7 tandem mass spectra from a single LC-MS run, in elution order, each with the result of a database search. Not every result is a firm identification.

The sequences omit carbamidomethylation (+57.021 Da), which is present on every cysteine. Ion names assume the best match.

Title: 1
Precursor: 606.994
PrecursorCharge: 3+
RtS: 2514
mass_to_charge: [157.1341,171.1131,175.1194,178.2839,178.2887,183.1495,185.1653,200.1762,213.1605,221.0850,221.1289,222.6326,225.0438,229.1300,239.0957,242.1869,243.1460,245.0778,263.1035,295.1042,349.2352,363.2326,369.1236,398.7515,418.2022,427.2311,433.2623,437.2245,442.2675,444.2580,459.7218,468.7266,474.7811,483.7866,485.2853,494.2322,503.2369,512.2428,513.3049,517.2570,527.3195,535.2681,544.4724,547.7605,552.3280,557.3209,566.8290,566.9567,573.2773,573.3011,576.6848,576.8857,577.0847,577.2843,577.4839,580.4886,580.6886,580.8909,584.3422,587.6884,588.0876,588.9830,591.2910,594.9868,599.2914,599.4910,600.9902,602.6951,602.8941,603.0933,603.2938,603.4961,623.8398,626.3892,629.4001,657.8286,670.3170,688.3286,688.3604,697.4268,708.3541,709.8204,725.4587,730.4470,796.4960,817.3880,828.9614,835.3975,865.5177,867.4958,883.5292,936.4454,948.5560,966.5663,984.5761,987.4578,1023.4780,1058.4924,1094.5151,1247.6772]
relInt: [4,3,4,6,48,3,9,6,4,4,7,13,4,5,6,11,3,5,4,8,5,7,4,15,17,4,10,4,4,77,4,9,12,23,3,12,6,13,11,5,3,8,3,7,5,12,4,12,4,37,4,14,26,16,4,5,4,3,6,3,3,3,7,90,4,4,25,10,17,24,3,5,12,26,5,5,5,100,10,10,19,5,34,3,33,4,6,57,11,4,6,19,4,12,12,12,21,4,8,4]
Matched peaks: 444.2580 (y4), 222.6326 (y4++), 573.3011 (y5 +E), 688.3286 (y6 +D), 835.3975 (y7 +F), 418.2022 (y7++), 936.4454 (y8 +T), 468.7266 (y8++), 1023.4780 (y9 +S), 512.2428 (y9++), 1094.5151 (y10 +A), 547.7605 (y10++), 213.1605 (b2 +LV), 527.3195 (b5 +KGE), 626.3892 (b6 +V), 725.4587 (b7 +V), 363.2326 (b7++), 796.4960 (b8 +A), 398.7515 (b8++), 883.5292 (b9 +S), 442.2675 (b9++), 984.5761 (b10 +T), 623.8398 (b12++ +FD), 688.3604 (b13++ +E), 427.2311 (y4-NH3), 670.3170 (y6-H2O), 817.3880 (y7-H2O), 459.7218 (y8-H2O++), 503.2369 (y9-H2O++), 865.5177 (b9-H2O), 433.2623 (b9-H2O++), 966.5663 (b10-H2O), 483.7866 (b10-H2O++), 557.3209 (b11-H2O++), 185.1653 (a2), 600.9902 (prec-H2O+++), 171.1131 (internal VA), 245.0778 (internal DE), 263.1035 (internal FD)
Peptide call: LVKGEVVASTFDEPASR(me)
Match confidence: toss-up

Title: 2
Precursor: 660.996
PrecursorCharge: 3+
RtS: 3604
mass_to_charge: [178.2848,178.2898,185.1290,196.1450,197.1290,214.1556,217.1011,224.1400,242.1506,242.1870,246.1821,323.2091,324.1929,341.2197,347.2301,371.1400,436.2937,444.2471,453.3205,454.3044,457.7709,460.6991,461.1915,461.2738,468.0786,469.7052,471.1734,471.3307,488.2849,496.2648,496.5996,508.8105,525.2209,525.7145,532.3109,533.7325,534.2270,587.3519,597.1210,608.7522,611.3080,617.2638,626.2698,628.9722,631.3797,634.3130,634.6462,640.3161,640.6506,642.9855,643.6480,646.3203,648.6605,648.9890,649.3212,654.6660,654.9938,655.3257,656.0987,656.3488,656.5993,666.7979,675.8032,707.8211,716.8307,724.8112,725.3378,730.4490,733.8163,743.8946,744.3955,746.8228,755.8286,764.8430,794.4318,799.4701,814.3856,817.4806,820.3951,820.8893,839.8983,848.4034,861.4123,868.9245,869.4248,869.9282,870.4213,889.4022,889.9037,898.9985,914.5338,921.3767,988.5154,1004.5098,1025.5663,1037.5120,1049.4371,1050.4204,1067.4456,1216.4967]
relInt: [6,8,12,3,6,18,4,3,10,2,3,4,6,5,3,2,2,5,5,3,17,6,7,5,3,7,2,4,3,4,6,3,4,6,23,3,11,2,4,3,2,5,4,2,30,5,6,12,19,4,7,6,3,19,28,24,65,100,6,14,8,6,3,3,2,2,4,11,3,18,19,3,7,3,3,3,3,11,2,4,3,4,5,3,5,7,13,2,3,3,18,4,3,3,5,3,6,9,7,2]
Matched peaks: 246.1821 (y2 +VK), 347.2301 (y3 +T), 461.2738 (y4 +N), 532.3109 (y5 +A), 631.3797 (y6 +V), 730.4490 (y7 +V), 817.4806 (y8 +S), 914.5338 (y9 +P), 457.7709 (y9++), 820.8893 (y15++), 870.4213 (y16++ +V), 242.1506 (b2 +QI), 341.2197 (b3 +V), 454.3044 (b4 +L), 1067.4456 (b9), 444.2471 (y4-NH3), 799.4701 (y8-H2O), 1025.5663 (y10-H2O), 755.8286 (y14-NH3++), 861.4123 (y16-H2O++), 224.1400 (b2-H2O), 323.2091 (b3-H2O), 324.1929 (b3-NH3), 436.2937 (b4-H2O), 921.3767 (b8-NH3), 1049.4371 (b9-H2O), 1050.4204 (b9-NH3), 214.1556 (a2), 654.9938 (prec-H2O+++), 655.3257 (prec-NH3+++)
Peptide call: QIVLNCGEEPSVVANTVK and an aluminium ion in place of three protons (+23.958 Da), position not fixed by the fragments
Match confidence: very likely

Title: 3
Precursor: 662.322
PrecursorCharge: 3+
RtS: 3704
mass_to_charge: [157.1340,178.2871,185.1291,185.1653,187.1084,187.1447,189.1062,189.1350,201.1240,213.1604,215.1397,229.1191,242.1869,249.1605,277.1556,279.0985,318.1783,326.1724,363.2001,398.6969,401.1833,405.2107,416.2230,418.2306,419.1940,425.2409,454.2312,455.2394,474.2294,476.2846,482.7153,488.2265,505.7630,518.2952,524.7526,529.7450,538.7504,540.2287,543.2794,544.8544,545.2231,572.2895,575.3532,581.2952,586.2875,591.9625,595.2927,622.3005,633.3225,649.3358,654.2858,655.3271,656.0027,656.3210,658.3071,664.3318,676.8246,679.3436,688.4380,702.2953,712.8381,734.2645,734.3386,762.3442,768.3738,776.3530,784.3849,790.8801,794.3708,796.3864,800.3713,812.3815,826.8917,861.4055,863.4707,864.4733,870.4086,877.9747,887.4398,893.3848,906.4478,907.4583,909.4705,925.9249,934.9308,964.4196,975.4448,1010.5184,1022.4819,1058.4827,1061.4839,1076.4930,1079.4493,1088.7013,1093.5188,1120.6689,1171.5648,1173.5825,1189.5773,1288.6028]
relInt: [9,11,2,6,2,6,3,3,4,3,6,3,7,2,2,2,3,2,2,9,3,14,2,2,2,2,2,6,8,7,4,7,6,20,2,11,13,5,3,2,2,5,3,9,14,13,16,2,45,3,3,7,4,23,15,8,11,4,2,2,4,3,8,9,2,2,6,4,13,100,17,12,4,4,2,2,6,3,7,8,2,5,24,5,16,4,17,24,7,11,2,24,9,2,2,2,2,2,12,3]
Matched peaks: 318.1783 (y2 +E(me)R), 405.2107 (y3 +S), 518.2952 (y4 +L), 633.3225 (y5 +D), 796.3864 (y6 +Y), 398.6969 (y6++), 909.4705 (y7 +L), 455.2394 (y7++), 1010.5184 (y8 +T), 505.7630 (y8++), 1173.5825 (y9 +Y), 664.3318 (y11++ +PG), 242.1869 (b2 +LK), 543.2794 (b5 +DGE), 658.3071 (b6 +D), 812.3815 (b8 +PG), 975.4448 (b9 +Y), 488.2265 (b9++), 1076.4930 (b10 +T), 538.7504 (b10++), 1189.5773 (b11 +L), 595.2927 (b11++), 676.8246 (b12++ +Y), 734.3386 (b13++ +D), 790.8801 (b14++ +L), 655.3271 (y11-H2O++), 712.8381 (y12-H2O++), 794.3708 (b8-H2O), 1058.4827 (b10-H2O), 529.7450 (b10-H2O++), 1171.5648 (b11-H2O), 586.2875 (b11-H2O++), 784.3849 (a8), 656.3210 (prec-H2O+++), 187.1447 (internal TL-CO), 201.1240 (internal LS), 215.1397 (internal TL), 229.1191 (internal DL), 249.1605 (internal LY-CO), 277.1556 (internal LY), 279.0985 (internal YD), 419.1940 (internal PGYT)
Peptide call: LKDGEDPGYTLYDLSE(me)R
Match confidence: toss-up
Lower-ranked matches: LKDGEDPGYTLYDLSER(me) [long shot]
The fragments leave the site open.

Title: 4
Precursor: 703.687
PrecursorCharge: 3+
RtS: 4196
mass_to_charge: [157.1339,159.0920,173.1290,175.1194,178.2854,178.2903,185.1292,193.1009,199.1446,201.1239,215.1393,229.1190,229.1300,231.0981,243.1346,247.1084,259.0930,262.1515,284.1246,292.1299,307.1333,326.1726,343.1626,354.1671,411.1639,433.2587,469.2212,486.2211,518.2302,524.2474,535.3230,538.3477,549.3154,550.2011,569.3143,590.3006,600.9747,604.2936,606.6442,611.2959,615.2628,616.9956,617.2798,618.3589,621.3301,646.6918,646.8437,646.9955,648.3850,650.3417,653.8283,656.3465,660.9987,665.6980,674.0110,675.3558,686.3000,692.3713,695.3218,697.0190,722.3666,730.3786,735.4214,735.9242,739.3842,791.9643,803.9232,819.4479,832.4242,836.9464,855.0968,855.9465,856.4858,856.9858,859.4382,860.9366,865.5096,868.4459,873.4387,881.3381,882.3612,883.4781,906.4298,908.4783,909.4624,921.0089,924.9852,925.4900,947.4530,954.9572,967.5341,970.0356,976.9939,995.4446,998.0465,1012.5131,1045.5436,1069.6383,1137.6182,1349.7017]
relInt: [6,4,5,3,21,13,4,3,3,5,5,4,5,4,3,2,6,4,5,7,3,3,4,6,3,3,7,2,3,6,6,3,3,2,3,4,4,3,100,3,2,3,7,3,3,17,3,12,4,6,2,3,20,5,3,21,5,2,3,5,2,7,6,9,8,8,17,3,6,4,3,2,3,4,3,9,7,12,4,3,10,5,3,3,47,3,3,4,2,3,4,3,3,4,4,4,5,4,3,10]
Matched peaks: 538.3477 (y4), 865.5096 (y7 +PVM), 433.2587 (y7++), 1137.6182 (y10 +ANS), 569.3143 (y10++), 1349.7017 (y12 +PD), 675.3558 (y12++), 739.3842 (y13++ +Q), 832.4242 (y14++ +W), 860.9366 (y15++ +G), 909.4624 (y16++ +P), 606.6442 (y16+++), 660.9987 (y17+++ +Y), 292.1299 (b3 +GAY), 730.3786 (y13-H2O++), 284.1246 (internal PDA), 469.2212 (internal PGWQ), 159.0920 (imm. W)
Peptide call: GAYPGWQPDANSPVMHLVR(me)
Match confidence: long shot

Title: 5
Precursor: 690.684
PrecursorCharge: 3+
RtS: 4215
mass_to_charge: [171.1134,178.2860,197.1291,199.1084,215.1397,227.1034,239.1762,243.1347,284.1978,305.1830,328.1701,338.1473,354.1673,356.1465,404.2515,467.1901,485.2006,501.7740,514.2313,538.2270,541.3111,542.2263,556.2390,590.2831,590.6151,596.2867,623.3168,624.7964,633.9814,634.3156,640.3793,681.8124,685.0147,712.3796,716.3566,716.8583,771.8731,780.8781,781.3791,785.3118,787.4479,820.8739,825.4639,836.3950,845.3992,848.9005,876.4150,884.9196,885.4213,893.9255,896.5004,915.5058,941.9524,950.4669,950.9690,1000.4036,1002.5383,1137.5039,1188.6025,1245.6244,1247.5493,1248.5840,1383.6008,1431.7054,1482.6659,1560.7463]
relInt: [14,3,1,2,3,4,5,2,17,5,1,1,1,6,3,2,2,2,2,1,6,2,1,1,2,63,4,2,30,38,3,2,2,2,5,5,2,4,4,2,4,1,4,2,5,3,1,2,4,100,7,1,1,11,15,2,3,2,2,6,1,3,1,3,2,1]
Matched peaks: 305.1830 (y3 +SAK), 404.2515 (y4 +V), 541.3111 (y5 +H), 640.3793 (y6 +V), 787.4479 (y7 +F), 915.5058 (y8 +Q), 1002.5383 (y9 +S), 501.7740 (y9++), 1188.6025 (y11 +GE), 1245.6244 (y12 +G), 623.3168 (y12++), 1431.7054 (y13 +W), 716.3566 (y13++), 1560.7463 (y14 +E), 780.8781 (y14++), 845.3992 (y15++ +E), 893.9255 (y16++ +P), 596.2867 (y16+++), 950.4669 (y17++ +L), 633.9814 (y17+++), 171.1134 (b2 +GI), 284.1978 (b3 +L), 771.8731 (y14-H2O++), 836.3950 (y15-H2O++), 884.9196 (y16-H2O++), 941.9524 (y17-NH3++), 199.1084 (internal PE-CO), 227.1034 (internal PE), 356.1465 (internal PEE), 542.2263 (internal PEEW), 634.3156 (y17+++ isotope), 716.8583 (y13++ isotope), 781.3791 (y14++ isotope), 950.9690 (y17++ isotope)
Peptide call: GILPEEWGGESQFVHVSAK
Match confidence: near certain
Cleavage: one end was not made by the enzyme

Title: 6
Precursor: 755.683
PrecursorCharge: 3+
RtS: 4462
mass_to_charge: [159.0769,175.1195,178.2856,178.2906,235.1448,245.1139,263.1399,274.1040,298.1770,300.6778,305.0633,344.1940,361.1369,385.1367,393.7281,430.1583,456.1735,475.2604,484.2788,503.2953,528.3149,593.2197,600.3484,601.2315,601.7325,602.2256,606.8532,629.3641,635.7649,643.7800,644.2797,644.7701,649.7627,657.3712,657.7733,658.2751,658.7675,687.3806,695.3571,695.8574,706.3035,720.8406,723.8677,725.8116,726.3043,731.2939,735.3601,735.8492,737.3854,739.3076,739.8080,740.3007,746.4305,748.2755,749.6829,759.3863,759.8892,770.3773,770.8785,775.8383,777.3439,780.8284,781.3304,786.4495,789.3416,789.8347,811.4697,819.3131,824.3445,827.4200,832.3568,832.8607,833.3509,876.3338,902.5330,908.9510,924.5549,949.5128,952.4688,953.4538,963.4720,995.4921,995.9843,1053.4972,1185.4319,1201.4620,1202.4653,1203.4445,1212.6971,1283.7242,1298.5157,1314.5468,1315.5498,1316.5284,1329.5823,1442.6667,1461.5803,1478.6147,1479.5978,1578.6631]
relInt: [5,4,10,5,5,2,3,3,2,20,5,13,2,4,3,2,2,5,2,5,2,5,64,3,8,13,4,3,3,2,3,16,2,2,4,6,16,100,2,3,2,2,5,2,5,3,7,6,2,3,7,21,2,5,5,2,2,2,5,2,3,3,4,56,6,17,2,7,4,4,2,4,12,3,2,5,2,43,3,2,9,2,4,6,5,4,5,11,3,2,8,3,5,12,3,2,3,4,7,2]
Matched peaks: nothing assigned
Peptide call: unassigned

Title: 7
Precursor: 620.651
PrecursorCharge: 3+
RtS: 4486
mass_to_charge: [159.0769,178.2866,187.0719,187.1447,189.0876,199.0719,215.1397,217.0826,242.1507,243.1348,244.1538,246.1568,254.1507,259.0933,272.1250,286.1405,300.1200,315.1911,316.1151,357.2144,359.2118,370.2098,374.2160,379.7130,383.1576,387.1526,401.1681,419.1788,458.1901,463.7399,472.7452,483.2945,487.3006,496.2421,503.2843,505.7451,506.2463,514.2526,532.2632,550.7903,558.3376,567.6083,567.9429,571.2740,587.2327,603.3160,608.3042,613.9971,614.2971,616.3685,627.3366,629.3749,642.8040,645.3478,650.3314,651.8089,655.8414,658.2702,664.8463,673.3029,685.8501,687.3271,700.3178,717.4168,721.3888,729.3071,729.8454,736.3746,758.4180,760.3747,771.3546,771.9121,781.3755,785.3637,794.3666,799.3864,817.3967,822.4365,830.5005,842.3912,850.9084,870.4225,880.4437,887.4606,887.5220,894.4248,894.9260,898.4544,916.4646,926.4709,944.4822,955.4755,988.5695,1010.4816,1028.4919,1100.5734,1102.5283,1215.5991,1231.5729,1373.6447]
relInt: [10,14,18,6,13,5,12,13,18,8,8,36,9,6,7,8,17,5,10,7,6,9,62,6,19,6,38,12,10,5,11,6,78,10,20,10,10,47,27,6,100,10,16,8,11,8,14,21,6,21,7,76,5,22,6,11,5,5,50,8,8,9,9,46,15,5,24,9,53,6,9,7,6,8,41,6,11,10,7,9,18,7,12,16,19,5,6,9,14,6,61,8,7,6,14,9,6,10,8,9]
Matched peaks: 246.1568 (y2 +GR(me)), 374.2160 (y3 +Q), 487.3006 (y4 +I), 244.1538 (y4++), 558.3376 (y5 +A), 629.3749 (y6 +A), 315.1911 (y6++), 758.4180 (y7 +E), 379.7130 (y7++), 887.4606 (y8 +E), 944.4822 (y9 +G), 472.7452 (y9++), 1100.5734 (y11 +GV), 550.7903 (y11++), 1215.5991 (y12 +D), 608.3042 (y12++), 664.8463 (y13++ +I), 721.3888 (y14++ +I), 771.9121 (y15++ +T), 822.4365 (y16++ +T), 217.0826 (b2 +DT), 419.1788 (b4 +TT), 532.2632 (b5 +I), 645.3478 (b6 +I), 760.3747 (b7 +D), 817.3967 (b8 +G), 916.4646 (b9 +V), 1102.5283 (b11 +GE), 1231.5729 (b12 +E), 1373.6447 (b14 +AA), 926.4709 (y9-H2O), 463.7399 (y9-H2O++), 655.8414 (y13-H2O++), 199.0719 (b2-H2O), 300.1200 (b3-H2O), 401.1681 (b4-H2O), 514.2526 (b5-H2O), 627.3366 (b6-H2O), 799.3864 (b8-H2O), 898.4544 (b9-H2O), 955.4755 (b10-H2O), 189.0876 (a2), 159.0769 (internal GE-CO), 187.0719 (internal GE), 187.1447 (internal TI-CO), 215.1397 (internal TI), 242.1507 (internal IQ), 259.0933 (internal EE), 272.1250 (internal DGV), 286.1405 (internal IDG), 316.1151 (internal GEE), 370.2098 (internal AIQG), 387.1526 (internal GEEA)
Peptide call: DTTTIIDGVGEEAAIQGR(me)
Match confidence: very likely

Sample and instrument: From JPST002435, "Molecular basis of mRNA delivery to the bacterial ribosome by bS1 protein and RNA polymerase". Sampled organism(s): Escherichia coli. Conditions of this sample: fraction: peptide SEC fraction 9. Proteins were proteolysed with trypsin. Acquisition details: instrument Orbitrap Fusion Lumos, fragmentation HCD.